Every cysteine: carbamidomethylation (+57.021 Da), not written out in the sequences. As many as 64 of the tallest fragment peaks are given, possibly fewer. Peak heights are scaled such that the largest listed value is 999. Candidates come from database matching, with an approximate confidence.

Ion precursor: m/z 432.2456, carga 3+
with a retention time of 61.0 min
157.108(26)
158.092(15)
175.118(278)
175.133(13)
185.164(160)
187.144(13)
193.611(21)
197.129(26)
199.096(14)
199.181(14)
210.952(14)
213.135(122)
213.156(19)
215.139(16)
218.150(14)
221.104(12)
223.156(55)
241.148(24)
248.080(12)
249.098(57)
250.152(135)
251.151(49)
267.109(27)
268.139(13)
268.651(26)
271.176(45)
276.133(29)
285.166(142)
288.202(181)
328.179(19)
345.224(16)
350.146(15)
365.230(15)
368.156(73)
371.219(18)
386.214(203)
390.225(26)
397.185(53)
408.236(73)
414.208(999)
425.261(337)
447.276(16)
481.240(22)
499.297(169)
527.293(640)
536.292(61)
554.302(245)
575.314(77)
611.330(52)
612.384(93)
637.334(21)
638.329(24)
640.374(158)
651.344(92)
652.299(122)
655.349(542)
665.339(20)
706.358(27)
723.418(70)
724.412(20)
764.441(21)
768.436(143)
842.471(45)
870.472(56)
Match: RQEILTEHIR
Match confidence: secure, 99%
Close rivals: nothing close
Modified residues: none; Calculated mass: 1293.7153 Da; Precursor mass error: -0.3 ppm; Explained intensity: 84%; Cleavages seen: 8 of 9; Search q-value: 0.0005; Peptide ends: one end was not made by the enzyme; Residues the ladder does not order: R1-Q2
Assignments:
y1	175.118
y2	288.202
y3	425.261
y3(2+)	213.135
y4	554.302
y5	655.349
y5(2+)	328.179
y6	768.436
b2	285.166
b3	414.208
b4	527.293
b5	640.374
b6(2+)	371.219
b7	870.472
y1-18	157.108
y1-17	158.092
y2-17	271.176
y3-17	408.236
y4-18	536.292
y4-18(2+)	268.651
y5-18	637.334
y5-17	638.329
b2-17	268.139
b3-17	397.185
b3-17(2+)	199.096
b6-18	723.418
a3	386.214
a4	499.297
a5	612.384
a7	842.471
internal LT-28	187.144
internal LT-18	197.129
internal LT	215.139
internal HI-28	223.156
internal EH-18	249.098
internal HI	251.151
internal EH	267.109
internal TEH-18	350.146
internal TEH	368.156
internal LTEH	481.240

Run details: The sample: organism: Trichodesmium; material: colonies of mixed morphology; setting: open ocean surface, subtropical Atlantic; extract: SDS protein extract, tryptic digest. The digesting enzyme was trypsin. Analysis was carried out on Q Exactive HF.